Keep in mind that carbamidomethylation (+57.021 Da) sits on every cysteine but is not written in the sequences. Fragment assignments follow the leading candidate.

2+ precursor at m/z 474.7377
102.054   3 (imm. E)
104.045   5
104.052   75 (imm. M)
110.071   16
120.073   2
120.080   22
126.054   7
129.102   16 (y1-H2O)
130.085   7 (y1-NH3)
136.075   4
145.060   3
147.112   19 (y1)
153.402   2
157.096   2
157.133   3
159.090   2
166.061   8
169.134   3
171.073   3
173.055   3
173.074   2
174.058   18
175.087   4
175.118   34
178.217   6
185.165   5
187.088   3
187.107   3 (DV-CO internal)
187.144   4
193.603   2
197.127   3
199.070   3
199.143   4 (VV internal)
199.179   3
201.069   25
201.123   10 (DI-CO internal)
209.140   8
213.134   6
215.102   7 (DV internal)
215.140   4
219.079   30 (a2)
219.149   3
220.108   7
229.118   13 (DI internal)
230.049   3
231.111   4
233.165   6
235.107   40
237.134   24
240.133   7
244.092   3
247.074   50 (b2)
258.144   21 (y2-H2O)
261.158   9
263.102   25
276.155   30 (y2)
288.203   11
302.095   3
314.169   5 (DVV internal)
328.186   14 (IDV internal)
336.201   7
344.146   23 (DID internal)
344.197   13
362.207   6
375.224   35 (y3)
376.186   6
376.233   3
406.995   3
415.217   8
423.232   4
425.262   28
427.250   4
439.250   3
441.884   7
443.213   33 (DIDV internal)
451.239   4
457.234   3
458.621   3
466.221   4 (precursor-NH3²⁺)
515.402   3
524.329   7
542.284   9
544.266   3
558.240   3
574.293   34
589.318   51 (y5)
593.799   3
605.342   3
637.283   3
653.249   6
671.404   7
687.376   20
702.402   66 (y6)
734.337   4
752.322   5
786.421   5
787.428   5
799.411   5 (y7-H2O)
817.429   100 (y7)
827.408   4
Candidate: MDIDVVEK [99%]
Intensity explained: 52%
Bonds covered: 6 of 7
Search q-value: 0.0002

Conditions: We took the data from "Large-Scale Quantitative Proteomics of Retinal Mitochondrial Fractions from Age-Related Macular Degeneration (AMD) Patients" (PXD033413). Sample source (organism): Homo sapiens. Sample details: material: retinal pigment epithelium, organelle-enriched fraction; clinical group: no AMD (Minnesota Grading System stage 1). The protein sample was treated with trypsin for digestion. Spectrometer: Orbitrap Fusion Lumos.